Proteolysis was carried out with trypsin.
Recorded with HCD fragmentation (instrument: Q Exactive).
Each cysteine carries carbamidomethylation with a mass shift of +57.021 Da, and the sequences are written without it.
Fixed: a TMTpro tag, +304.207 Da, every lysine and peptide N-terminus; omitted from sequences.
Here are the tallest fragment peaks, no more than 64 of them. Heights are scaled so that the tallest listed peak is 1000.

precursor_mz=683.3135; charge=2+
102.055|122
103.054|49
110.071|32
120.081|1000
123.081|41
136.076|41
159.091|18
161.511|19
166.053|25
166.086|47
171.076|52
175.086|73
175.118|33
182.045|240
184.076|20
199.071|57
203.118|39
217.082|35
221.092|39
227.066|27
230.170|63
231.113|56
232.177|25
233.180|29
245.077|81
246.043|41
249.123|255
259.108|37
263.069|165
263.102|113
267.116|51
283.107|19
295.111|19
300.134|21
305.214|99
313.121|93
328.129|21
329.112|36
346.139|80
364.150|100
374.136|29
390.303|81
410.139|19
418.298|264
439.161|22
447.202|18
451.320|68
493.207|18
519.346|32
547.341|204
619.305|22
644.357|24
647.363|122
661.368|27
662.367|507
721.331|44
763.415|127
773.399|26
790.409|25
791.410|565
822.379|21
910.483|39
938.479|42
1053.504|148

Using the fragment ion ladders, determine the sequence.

Precursor (2+) at m/z 683.3135: neutral mass 1364.612 Da.

b ions in order from the N-terminus, measured from a proton (1.007):
b1 418.298: +417.291 = L/I with the terminal +304.21
b2 547.341: +129.043 = E
b3 662.367: +115.026 = D
b4 791.410: +129.043 = E
b5 938.479: +147.069 = F
b6 1053.504: +115.025 = D
From the final b ion to the full peptide (MH+, water subtracted): 294.11 = a gap (could be F + M(+15.99), or M + Y, in either order)

Reading, N- to C-terminus: LEDEFD<gap 294.11> (unresolved stretches are given as masses). Read L as L or I.

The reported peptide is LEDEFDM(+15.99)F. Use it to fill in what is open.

Gap 294.11 -> M(+15.99)F (294.104)
Peptide mass: 1364.613 Da (calculated).

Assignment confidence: confident, 99%
Assigned peaks: y(1) 166.09, y(2) 313.12, b(1) 418.30, b(2) 547.34, b(3) 662.37, b(4) 791.41, b(5) 938.48, b(6) 1053.50, y(2)-CH4SO 249.12, y(2)-H2O 295.11, y(3)-CH4SO 364.15, y(3)-H2O 410.14, b(3)-H2O 644.36, b(4)-H2O 773.40, a(1) 390.30, a(2) 519.35, a(4) 763.42, a(5) 910.48, int. ED-CO 217.08, int. ED-H2O 227.07, int. ED 245.08, int. DM(+15.99) 263.07, int. FD 263.10, imm(E) 102.06, imm(F) 120.08, whole tag 305.21